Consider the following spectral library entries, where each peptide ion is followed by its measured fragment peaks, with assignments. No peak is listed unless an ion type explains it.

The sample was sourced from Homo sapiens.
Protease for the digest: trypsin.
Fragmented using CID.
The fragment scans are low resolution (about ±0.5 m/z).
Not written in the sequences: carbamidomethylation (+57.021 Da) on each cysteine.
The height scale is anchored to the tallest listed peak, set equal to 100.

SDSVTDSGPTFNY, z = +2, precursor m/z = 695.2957
296.14 29 y2+
371.12 34 b4-H2O+
389.20 19 b4+
443.20 27 y3+
490.29 32 b5+
587.31 25 b6-H2O+
605.26 42 b6+
641.41 46 y5+
642.59 19 y5+ isotope
686.45 85 parent-H2O++
749.28 22 b8+
785.29 93 y7+
900.39 66 y8+
947.39 23 b10+
984.41 24 y9-NH3+
1001.45 100 y9+
1076.55 31 b11-H2O+
1094.55 39 b11+
1208.51 34 b12+
Certainty: high